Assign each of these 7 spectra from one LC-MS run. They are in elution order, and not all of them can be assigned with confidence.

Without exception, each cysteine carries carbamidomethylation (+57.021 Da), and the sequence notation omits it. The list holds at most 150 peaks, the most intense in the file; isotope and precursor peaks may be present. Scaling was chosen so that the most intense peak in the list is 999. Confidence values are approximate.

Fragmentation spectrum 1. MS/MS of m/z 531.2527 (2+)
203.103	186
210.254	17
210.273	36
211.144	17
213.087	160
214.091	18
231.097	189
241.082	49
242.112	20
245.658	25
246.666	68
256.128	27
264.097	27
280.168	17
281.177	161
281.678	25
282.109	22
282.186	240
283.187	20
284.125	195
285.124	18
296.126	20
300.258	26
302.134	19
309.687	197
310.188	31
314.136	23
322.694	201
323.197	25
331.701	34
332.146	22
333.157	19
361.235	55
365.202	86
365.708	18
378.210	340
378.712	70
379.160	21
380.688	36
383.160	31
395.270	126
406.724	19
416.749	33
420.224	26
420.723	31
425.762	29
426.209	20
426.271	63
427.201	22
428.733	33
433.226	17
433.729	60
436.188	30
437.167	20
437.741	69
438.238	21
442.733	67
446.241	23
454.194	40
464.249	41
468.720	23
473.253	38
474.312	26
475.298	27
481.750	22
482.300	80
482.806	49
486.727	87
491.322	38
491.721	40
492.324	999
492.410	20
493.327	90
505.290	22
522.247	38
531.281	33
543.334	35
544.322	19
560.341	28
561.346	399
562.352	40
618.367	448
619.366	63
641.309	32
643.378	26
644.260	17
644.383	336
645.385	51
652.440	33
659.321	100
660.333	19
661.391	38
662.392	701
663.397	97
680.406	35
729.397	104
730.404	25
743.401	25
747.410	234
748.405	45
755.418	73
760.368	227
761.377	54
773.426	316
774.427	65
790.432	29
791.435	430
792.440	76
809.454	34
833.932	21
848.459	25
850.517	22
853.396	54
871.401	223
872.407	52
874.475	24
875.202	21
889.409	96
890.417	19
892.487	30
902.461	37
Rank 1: ATETS[+79.9663]PLTR[+6.0201] (confidence 0.99)
Explained intensity: 53% | Bond coverage: 6 of 8 | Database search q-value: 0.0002
Fragment annotation: int TE-CO (203.103); int PL (211.144); int TE-H2O (213.087); int TE-H2O iso1 (214.091); int TE (231.097); y(4) 2+ (246.666); y(5)-H3PO4 2+ (281.177); y(5)-H3PO4 2+ iso1 (281.678); y(2) (282.186); y(2) iso1 (283.187); b(3)-H2O (284.125); b(3) (302.134); int TET-H2O (314.136); y(6)-H3PO4 2+ (331.701); int TET (332.146); y(6) 2+ (380.688); y(3) (395.270); y(4)-H2O (474.312); y(4)-NH3 (475.298); y(8)-H2O 2+ (486.727); y(4) (492.324); y(4) iso1 (493.327); precursor-H2O 2+ (522.247); y(5)-H3PO4 (561.346); y(5)-H3PO4 iso1 (562.352); y(5)-H2O (641.309); y(5) (659.321); y(6)-H3PO4 (662.392); y(6)-H3PO4 iso1 (663.397); y(6) (760.368); y(6) iso1 (761.377); y(7)-H3PO4 (791.435); y(7)-H3PO4 iso1 (792.440); y(7)-H2O (871.401); y(7)-H2O iso1 (872.407); y(7) (889.409); y(7) iso1 (890.417); y(8)-H3PO4 (892.487)

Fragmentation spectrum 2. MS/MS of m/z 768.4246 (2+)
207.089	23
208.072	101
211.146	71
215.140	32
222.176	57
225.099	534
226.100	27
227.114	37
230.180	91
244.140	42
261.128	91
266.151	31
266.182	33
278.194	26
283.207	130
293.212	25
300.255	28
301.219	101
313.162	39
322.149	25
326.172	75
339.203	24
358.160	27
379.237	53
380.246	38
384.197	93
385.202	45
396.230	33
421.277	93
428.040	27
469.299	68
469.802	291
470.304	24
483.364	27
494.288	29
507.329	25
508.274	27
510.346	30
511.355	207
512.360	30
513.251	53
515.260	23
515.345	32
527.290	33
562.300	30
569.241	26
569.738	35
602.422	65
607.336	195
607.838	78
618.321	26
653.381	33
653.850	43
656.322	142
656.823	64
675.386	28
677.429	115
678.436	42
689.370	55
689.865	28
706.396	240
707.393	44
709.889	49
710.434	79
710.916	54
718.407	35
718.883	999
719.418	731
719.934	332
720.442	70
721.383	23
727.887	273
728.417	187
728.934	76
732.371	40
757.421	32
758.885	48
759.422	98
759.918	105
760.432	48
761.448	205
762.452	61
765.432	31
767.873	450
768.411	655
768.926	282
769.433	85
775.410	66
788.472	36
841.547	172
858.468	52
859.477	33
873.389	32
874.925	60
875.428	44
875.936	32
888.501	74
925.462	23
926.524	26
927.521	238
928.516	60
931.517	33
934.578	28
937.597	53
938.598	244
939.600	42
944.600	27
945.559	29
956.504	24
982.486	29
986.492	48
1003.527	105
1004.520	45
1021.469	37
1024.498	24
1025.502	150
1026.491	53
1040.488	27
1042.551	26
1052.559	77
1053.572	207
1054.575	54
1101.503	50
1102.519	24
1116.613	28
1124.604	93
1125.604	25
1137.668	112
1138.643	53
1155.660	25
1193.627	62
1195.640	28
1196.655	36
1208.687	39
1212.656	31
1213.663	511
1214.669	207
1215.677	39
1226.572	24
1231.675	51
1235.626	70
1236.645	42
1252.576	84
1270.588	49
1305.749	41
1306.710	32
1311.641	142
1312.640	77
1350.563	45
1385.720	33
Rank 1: K[+4.0251]PAPLPS[+79.9663]PGLNSAAK[+4.0251] (confidence 0.99)
Explained intensity: 17% | Bond coverage: 9 of 14 | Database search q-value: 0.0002
Fragment annotation: y(2) (222.176); b(2) (230.180); b(3)-H2O (283.207); y(3) (293.212); b(3) (301.219); y(4) (380.246); a(5) (483.364); y(5) (494.288); b(5) (511.355); b(5) iso1 (512.360); y(10) 2+ (513.251); y(12) 2+ (618.321); y(14)-H3PO4 2+ (653.381); y(13) 2+ (653.850); b(7)-H3PO4 (677.429); b(7)-H3PO4 iso1 (678.436); precursor-H2O 2+ (759.422); precursor-NH3 2+ (759.918); y(8) (761.448); y(8) iso1 (762.452); b(7) (775.410); y(10)-H3PO4 (927.521); y(10)-H3PO4 iso1 (928.516); b(10)-H3PO4 (944.600); y(10) (1025.502); y(12)-H3PO4 (1137.668); y(13)-H3PO4 (1208.687); y(12) (1235.626); y(14)-H3PO4 (1305.749); b(14) (1385.720)

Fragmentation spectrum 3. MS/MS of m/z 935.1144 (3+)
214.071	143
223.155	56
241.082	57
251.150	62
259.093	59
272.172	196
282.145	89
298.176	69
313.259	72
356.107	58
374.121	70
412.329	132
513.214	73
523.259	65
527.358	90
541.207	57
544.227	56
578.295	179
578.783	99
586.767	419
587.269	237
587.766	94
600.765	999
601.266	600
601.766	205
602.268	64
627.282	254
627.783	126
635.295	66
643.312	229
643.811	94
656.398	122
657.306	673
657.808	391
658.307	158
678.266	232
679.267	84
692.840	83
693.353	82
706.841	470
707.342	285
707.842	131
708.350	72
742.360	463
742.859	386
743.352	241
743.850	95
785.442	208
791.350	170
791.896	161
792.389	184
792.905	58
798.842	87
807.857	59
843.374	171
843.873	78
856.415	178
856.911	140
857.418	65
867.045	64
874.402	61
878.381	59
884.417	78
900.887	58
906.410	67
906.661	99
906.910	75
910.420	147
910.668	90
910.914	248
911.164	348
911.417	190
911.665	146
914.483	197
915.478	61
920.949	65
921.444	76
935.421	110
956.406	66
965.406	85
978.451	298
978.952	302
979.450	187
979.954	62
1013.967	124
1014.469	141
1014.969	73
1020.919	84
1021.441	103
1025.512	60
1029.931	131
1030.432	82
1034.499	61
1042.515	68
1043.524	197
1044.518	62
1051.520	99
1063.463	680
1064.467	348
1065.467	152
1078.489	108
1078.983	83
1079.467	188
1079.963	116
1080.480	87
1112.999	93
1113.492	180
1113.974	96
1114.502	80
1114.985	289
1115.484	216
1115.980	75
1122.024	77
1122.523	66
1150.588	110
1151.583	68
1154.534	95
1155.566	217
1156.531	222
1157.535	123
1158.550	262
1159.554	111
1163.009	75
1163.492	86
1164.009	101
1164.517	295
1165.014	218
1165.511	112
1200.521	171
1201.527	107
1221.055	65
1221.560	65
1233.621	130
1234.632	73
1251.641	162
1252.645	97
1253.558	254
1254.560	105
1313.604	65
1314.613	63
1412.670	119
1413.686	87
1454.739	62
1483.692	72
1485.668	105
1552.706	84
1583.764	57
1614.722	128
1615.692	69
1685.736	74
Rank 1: DLDFLQDIPDGLFLDADMYNALCK with an M+1 precursor (confidence 0.25); LSRWKENTPWTSSGHGLCESAENR with an M+1 precursor (confidence 0.15)
Fragment annotation, taking the likeliest candidate: y(10) 2+ (600.765); y(10) 2+ iso1 (601.266); y(10) 2+ iso2 (601.766); y(10) 2+ iso3 (602.268); y(11) 2+ (657.306); y(11) 2+ iso1 (657.808); y(11) 2+ iso2 (658.307); b(10)-H2O (1154.534); y(10) (1200.521); y(10) iso1 (1201.527); y(11) (1313.604); y(11) iso1 (1314.613)

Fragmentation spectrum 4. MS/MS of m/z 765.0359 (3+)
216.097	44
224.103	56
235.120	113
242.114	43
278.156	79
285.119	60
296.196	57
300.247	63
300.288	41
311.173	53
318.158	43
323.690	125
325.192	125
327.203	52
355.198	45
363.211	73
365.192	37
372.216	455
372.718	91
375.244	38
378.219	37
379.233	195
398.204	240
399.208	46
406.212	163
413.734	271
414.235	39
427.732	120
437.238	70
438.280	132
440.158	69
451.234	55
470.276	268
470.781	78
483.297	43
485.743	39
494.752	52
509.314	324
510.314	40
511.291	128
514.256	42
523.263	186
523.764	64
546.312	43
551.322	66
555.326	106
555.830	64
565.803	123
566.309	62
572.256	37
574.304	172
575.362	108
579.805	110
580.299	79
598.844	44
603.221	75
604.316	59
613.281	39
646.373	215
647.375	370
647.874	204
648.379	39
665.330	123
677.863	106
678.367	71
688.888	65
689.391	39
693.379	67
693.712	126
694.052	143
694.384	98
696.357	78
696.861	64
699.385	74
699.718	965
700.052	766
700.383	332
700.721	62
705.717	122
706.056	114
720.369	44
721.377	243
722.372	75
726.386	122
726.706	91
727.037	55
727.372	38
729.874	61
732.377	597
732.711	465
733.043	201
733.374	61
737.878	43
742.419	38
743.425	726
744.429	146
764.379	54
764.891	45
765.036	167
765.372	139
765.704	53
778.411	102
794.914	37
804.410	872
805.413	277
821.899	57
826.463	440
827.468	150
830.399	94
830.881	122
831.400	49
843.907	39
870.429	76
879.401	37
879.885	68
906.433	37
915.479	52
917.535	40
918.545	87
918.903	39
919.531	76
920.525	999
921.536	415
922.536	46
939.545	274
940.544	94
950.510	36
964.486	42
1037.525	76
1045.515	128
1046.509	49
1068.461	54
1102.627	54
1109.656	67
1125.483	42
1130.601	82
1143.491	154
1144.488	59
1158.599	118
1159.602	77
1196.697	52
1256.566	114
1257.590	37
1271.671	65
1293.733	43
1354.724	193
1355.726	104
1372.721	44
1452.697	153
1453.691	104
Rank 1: R[+6.0201]DQPAFT[+79.9663]PSGILT[+79.9663]PHALGSR[+6.0201] (confidence 0.99)
Explained intensity: 56% | Bond coverage: 13 of 19 | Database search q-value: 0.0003
Fragment annotation: int PSG-H2O (224.103); int PH (235.120); int PSG (242.114); b(2) (278.156); y(6) 2+ (323.690); y(3) (325.192); int PSGI (355.198); y(7)-H2O 2+ (363.211); y(7) 2+ (372.216); y(7) 2+ iso1 (372.718); a(3) (378.219); b(3) (406.212); y(8)-H3PO4 2+ (413.734); y(8)-H3PO4 2+ iso1 (414.235); y(4) (438.280); b(8)-H3PO4 2+ (451.234); y(9)-H3PO4 2+ (470.276); y(9)-H3PO4 2+ iso1 (470.781); b(9)-H3PO4 2+ (494.752); y(5) (509.314); y(5) iso1 (510.314); b(10)-H3PO4 2+ (523.263); b(10)-H3PO4 2+ iso1 (523.764); a(5) (546.312); y(11)-H3PO4 2+ (555.326); y(11)-H3PO4 2+ iso1 (555.830); b(10) 2+ (572.256); b(5) (574.304); b(11)-H3PO4 2+ (579.805); y(12)-H3PO4 2+ (598.844); y(11) 2+ (604.316); y(6) (646.373); y(13)-H3PO4 2+ (647.375); y(13)-H3PO4 2+ iso1 (647.874); y(13)-H3PO4 2+ iso2 (648.379); a(6) (693.379); y(13) 2+ (696.357); y(13) 2+ iso1 (696.861); b(6) (721.377); precursor-H3PO4 3+ (732.377); precursor-H3PO4 3+ iso1 (732.711); precursor-H3PO4 3+ iso2 (733.043); precursor-H3PO4 3+ iso3 (733.374); y(14)-H3PO4 2+ (737.878); y(7) (743.425); y(7) iso1 (744.429); precursor 3+ (765.036); precursor 3+ iso1 (765.372); precursor 3+ iso2 (765.704); b(7)-H3PO4 (804.410); b(7)-H3PO4 iso1 (805.413); y(8)-H3PO4 (826.463); y(8)-H3PO4 iso1 (827.468); b(15)-H3PO4 2+ (843.907); y(8)-H2O (906.433); y(9)-H3PO4 (939.545); y(9)-H3PO4 iso1 (940.544); b(18)-H3PO4 2+ (964.486); y(9) (1037.525); b(10)-H3PO4 (1045.515); b(10)-H3PO4 iso1 (1046.509); b(9)-H2O (1068.461); y(11)-H3PO4 (1109.656); b(10)-H2O (1125.483); b(10) (1143.491); b(10) iso1 (1144.488); b(11)-H3PO4 (1158.599); b(11)-H3PO4 iso1 (1159.602); y(12)-H3PO4 (1196.697); b(11) (1256.566); b(12)-H3PO4 (1271.671); y(13)-H3PO4 (1293.733); b(13)-H3PO4 (1452.697); b(13)-H3PO4 iso1 (1453.691)

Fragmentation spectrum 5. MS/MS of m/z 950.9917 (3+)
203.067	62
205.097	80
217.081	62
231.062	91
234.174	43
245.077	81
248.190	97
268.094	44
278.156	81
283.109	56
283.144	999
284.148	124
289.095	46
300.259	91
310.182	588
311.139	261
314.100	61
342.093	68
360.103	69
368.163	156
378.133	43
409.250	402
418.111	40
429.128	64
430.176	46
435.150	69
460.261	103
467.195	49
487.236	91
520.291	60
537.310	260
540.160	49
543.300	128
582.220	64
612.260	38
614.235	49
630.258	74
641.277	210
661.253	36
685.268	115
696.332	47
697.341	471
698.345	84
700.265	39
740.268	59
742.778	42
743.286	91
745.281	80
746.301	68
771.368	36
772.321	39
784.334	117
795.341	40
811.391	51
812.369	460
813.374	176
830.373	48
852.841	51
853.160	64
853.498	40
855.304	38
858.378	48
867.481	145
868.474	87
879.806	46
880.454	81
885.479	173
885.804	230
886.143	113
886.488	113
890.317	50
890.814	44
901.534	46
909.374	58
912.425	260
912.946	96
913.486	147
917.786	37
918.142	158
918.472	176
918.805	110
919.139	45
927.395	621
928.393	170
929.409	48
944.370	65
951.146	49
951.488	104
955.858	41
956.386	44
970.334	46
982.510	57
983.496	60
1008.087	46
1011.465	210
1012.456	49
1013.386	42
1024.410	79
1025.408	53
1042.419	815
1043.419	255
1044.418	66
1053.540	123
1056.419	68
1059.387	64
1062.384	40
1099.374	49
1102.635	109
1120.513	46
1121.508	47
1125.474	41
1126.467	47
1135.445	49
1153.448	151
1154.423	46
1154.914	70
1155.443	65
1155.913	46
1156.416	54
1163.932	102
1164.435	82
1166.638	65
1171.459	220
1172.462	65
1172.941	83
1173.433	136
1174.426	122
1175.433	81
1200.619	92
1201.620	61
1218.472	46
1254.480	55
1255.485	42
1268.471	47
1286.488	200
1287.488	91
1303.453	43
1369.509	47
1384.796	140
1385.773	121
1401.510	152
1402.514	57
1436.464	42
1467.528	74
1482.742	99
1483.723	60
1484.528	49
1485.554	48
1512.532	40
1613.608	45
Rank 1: YFGFDDLS[+79.9663]ES[+79.9663]EDDEDDDCQVER[+6.0201] (confidence 0.99)
Explained intensity: 52% | Bond coverage: 16 of 21 | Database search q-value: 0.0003
Fragment annotation: int DD-CO (203.067); int FG (205.097); int ED-CO (217.081); int DD (231.062); int ED (245.077); a(2) (283.144); a(2) iso1 (284.148); int CQ (289.095); y(2) (310.182); b(2) (311.139); int EDD-H2O (342.093); int EDD (360.103); b(3) (368.163); int FDD (378.133); y(3) (409.250); int GFDD (435.150); int FGFD (467.195); y(4)-NH3 (520.291); y(4) (537.310); b(5) (630.258); y(5) (697.341); y(5) iso1 (698.345); b(6) (745.281); y(6)-NH3 (795.341); y(6) (812.369); y(6) iso1 (813.374); a(7) (830.373); b(7) (858.378); y(7)-H2O (909.374); y(7) (927.395); y(7) iso1 (928.393); y(8)-H2O (1024.410); y(8)-H2O iso1 (1025.408); y(8) (1042.419); y(8) iso1 (1043.419); y(8) iso2 (1044.418); b(9)-H3PO4 (1056.419); y(17)-H3PO4 2+ (1062.384); y(9)-H2O (1153.448); b(9) (1154.423); y(9) (1171.459); y(9) iso1 (1172.462); y(10)-H2O (1268.471); y(10) (1286.488); y(10) iso1 (1287.488); y(11) (1401.510); y(11) iso1 (1402.514); y(12)-H2O (1512.532)

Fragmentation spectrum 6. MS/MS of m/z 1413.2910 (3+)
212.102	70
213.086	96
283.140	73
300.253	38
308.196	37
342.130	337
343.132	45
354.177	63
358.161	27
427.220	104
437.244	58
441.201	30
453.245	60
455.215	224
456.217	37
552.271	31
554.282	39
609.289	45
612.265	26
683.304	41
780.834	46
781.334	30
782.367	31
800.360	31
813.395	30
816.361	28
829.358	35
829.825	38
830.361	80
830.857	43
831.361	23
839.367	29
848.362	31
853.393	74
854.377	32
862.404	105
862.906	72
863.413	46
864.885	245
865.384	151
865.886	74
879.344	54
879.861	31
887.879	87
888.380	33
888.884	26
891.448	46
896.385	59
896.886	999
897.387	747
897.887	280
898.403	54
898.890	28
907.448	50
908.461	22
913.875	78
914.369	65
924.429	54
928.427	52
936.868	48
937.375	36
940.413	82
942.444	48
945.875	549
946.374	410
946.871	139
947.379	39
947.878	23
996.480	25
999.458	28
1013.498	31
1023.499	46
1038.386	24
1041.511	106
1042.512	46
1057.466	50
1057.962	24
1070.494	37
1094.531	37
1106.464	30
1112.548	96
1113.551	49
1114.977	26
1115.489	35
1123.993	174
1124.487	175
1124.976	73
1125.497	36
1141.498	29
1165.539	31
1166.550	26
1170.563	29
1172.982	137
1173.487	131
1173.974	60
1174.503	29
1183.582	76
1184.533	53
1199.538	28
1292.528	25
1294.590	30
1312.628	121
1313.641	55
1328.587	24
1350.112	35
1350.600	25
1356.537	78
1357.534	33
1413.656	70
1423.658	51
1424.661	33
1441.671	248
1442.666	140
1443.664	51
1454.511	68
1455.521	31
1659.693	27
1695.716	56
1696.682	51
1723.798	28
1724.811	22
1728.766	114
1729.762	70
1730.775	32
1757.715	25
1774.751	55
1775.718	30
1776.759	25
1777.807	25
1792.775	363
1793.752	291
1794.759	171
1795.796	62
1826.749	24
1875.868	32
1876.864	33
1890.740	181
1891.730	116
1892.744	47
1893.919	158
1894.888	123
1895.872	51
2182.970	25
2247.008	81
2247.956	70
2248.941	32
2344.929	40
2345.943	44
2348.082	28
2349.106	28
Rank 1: LGLGIDEDEVAAEEPNAAVPDEIPPLEGDEDAS[+79.9663]R[+6.0201]M[+15.9949]EEVD (confidence 0.90)
Explained intensity: 66% | Bond coverage: 13 of 38 | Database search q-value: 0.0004
Fragment annotation: int PN (212.102); int PD (213.086); int PNA (283.140); int IPP (308.196); int PDE (342.130); int PDE iso1 (343.132); int PNAA (354.177); int IDE (358.161); int VPDE (441.201); int PNAAV (453.245); int PDEI (455.215); int PDEI iso1 (456.217); int PDEIP (552.271); int PPLEGD (609.289); y(6) (800.360); b(8) (813.395); y(15)-H3PO4 2+ (848.362); y(16)-H3PO4 2+ (896.886); y(16)-H3PO4 2+ iso1 (897.387); y(16)-H3PO4 2+ iso2 (897.887); y(16)-CH4SO 2+ (913.875); y(16)-CH4SO 2+ iso1 (914.369); b(9)-H2O (924.429); y(16)-H2O 2+ (936.868); y(16)-H2O 2+ iso1 (937.375); y(8)-H3PO4 (940.413); b(9) (942.444); y(16) 2+ (945.875); y(16) 2+ iso1 (946.374); y(16) 2+ iso2 (946.871); y(16) 2+ iso3 (947.379); b(10)-H2O (1023.499); y(8) (1038.386); b(10) (1041.511); b(10) iso1 (1042.512); b(11)-H2O (1094.531); b(11) (1112.548); b(11) iso1 (1113.551); y(20)-H3PO4 2+ (1123.993); y(20)-H3PO4 2+ iso1 (1124.487); y(20) 2+ (1172.982); y(20) 2+ iso1 (1173.487); b(12) (1183.582); b(13) (1312.628); b(13) iso1 (1313.641); y(25)-H3PO4 2+ (1350.112); y(12)-H3PO4 (1356.537); y(12)-H3PO4 iso1 (1357.534); b(14)-H2O (1423.658); b(14)-H2O iso1 (1424.661); b(14) (1441.671); b(14) iso1 (1442.666); b(14) iso2 (1443.664); y(12) (1454.511); y(12) iso1 (1455.521); y(15)-H3PO4 (1695.716); b(17) (1723.798); b(17) iso1 (1724.811); b(18)-NH3 (1777.807); y(16)-H3PO4 (1792.775); y(33)-NH3 2+ (1826.749); b(19)-H2O (1875.868); b(19)-H2O iso1 (1876.864); y(16) (1890.740); y(16) iso1 (1891.730); y(16) iso2 (1892.744); b(19) (1893.919); y(20)-H3PO4 (2247.008); y(20) (2344.929); y(20) iso1 (2345.943); b(23) (2348.082)

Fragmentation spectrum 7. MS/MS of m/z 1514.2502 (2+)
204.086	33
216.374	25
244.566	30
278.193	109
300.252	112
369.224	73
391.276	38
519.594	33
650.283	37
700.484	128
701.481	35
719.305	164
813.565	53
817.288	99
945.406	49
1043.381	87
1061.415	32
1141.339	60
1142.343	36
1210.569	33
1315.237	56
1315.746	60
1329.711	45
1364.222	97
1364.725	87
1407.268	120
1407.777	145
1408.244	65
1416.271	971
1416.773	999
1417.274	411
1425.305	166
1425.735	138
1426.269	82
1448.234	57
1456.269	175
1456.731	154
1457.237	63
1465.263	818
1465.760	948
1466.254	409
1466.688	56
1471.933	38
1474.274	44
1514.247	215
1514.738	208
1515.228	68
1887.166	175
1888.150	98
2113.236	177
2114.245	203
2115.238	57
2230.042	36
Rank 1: SDS[+79.9663]R[+6.0201]SES[+79.9663]PEPGYVVTSSGLLLPVLLPR[+6.0201] (confidence 0.30); SDSR[+6.0201]S[+79.9663]ES[+79.9663]PEPGYVVTSSGLLLPVLLPR[+6.0201] (confidence 0.30); S[+79.9663]DSR[+6.0201]SES[+79.9663]PEPGYVVTSSGLLLPVLLPR[+6.0201] (confidence 0.25)
Fragment annotation, taking the likeliest candidate: y(2) (278.193); y(3) (391.276); b(6)-H3PO4 (650.283); y(6) (700.484); y(6) iso1 (701.481); y(7) (813.565); b(7)-H3PO4 (817.288); b(9)-H3PO4 (1043.381); b(9) (1141.339); b(9) iso1 (1142.343); y(24) 2+ (1329.711); y(25)-H3PO4 2+ (1364.222); y(25)-H3PO4 2+ iso1 (1364.725); precursor-H3PO4 2+ (1465.263); precursor-H3PO4 2+ iso1 (1465.760); precursor-H3PO4 2+ iso2 (1466.254); precursor 2+ (1514.247); precursor 2+ iso1 (1514.738); precursor 2+ iso2 (1515.228); y(18) (1887.166); y(20) (2113.236); y(20) iso1 (2114.245); y(20) iso2 (2115.238); b(21)-H3PO4 (2230.042)

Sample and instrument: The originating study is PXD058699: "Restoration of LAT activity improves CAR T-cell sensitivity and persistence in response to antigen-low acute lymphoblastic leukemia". The sample was taken from Homo sapiens. Experimental condition: strain: Jurkat (CD22BBz CAR clone) co-incubated with NALM6; material: cells; time: 15 min co-incubation; extract: phosphopeptides (TiO2 and Fe-NTA enrichment); fraction: high pH fraction 5. The enzyme used for digestion was trypsin. MS instrument: Q Exactive HF-X | fragmentation: HCD.